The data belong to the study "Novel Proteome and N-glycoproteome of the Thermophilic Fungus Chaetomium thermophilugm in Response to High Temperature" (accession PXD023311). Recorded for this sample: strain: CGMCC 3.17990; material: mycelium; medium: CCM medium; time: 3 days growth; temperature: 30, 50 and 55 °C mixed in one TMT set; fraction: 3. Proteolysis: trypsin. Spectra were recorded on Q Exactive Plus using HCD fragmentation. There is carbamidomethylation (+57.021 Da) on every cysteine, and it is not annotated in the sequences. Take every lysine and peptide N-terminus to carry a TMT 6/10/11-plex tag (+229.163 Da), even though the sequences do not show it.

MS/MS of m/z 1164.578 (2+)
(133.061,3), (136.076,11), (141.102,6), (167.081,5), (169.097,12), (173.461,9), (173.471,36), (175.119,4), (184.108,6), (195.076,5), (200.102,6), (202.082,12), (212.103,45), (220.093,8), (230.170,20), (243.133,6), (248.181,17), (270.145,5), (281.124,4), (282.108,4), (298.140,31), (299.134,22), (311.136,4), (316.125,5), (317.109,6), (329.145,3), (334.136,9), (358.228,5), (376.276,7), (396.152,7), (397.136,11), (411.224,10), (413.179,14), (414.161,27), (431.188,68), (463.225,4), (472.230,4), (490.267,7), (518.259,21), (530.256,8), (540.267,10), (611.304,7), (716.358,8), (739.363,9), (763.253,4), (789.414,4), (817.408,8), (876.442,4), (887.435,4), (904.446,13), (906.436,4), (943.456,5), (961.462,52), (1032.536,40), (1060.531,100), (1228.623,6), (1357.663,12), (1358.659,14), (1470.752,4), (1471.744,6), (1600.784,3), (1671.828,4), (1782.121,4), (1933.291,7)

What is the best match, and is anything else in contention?
GACPTTSGVPAEIEAQVPNSN (confidence 0.99)

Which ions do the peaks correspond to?
y1 (133.061), y2 (220.093), y3 (334.136), y4 (431.188), y5 (530.256), b2 (358.228), b3 (518.259), b5 (716.358), b6 (817.408), b7 (904.446), b8 (961.462), b9 (1060.531), b11 (1228.623), b12 (1357.663), b13 (1470.752), y2-H2O (202.082), y3-H2O (316.125), y3-NH3 (317.109), y4-H2O (413.179), y4-NH3 (414.161), b8-H2O (943.456), a3 (490.267), a6 (789.414), a7 (876.442), a9 (1032.536), int. PA-CO (141.102), int. PA (169.097), int. PN-CO (184.108), int. AQ (200.102), int. PN (212.103), int. EI (243.133), int. PNS-H2O (281.124), int. PAE (298.140), int. PNS (299.134), int. EAQ-H2O (311.136), int. EAQ (329.145), int. PAEI (411.224), int. PAEIE (540.267), int. PAEIEA (611.304), intact tag (230.170), b12 iso1 (1358.659), b13 iso1 (1471.744)

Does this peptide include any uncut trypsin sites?
There are none.

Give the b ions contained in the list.
b2, b3, b5, b6, b7, b8, b9, b11, b12 and b13.

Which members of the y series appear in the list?
y1, y2, y3, y4 and y5.